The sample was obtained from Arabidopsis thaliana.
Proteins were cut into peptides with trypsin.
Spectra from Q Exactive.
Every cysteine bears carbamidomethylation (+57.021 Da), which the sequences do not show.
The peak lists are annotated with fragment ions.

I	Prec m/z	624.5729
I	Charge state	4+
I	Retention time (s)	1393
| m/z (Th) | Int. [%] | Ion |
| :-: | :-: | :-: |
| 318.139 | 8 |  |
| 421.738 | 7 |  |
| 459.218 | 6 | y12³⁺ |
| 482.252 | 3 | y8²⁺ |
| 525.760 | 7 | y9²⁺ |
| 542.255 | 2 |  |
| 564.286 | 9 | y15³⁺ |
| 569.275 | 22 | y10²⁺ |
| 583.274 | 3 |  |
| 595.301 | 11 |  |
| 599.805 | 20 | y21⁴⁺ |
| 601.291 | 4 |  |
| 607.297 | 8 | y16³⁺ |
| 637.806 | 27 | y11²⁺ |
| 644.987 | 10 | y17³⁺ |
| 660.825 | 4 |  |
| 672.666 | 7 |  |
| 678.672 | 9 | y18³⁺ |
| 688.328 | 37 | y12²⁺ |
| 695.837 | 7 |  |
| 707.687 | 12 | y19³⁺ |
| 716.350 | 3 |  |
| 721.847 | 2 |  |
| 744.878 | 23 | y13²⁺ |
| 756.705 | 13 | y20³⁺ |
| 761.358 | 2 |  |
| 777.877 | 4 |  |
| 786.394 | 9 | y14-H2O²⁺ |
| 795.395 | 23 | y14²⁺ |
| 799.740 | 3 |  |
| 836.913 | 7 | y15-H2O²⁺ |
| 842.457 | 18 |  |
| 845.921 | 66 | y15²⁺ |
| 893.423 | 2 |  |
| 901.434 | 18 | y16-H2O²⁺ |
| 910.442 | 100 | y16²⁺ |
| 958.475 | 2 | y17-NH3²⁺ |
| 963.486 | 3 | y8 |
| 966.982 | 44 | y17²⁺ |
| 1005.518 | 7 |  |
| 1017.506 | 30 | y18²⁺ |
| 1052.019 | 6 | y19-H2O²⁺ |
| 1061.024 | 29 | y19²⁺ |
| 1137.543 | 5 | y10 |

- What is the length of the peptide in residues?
  Its length is 22 residues.

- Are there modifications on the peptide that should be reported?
  No modification to report.

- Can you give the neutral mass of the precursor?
  M = (m/z − 1.00728) × 4 = 2494.262 Da.

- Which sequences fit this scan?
  VKFSTIETTLTHSSPMSYGRPR, confident